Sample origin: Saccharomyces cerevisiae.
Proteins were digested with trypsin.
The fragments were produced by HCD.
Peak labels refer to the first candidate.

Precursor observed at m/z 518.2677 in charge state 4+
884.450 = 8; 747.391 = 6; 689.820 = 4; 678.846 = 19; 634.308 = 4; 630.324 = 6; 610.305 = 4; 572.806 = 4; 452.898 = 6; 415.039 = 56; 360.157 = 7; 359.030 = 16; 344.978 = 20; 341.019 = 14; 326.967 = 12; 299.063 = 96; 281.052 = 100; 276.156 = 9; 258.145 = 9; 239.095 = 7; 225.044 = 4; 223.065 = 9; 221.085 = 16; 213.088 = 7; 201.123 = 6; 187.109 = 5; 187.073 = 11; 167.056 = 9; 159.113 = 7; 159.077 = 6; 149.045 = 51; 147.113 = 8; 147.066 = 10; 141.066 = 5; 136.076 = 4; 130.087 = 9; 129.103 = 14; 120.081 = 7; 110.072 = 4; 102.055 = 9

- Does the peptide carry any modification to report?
  No, nothing to report.

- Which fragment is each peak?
  102.06 immonium E
110.07 immonium H
120.08 immonium F
129.10 y1-H2O
130.09 y1-NH3
147.11 y1
159.08 a2
187.07 b2
258.15 y2-H2O
276.16 y2
452.90 y11 3+
572.81 y9 2+
630.32 y10 2+
634.31 y5
678.85 y11 2+
747.39 y6
884.45 y7

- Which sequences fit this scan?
  GELSVEVPDFLHLDKDEK - firm, 99%

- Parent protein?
  Large ribosomal subunit protein uL6m (MRPL6, P32904), residues 63 to 80.

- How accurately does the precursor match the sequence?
  Since the calculated m/z is 518.2652, the error works out to +4.8 ppm.

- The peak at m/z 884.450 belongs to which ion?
  m/z: 884.450 | Ion: y7 | Description: the last 7 residues (HLDKDEK), charge 1+

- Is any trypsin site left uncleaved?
  Yes, 1: after K15.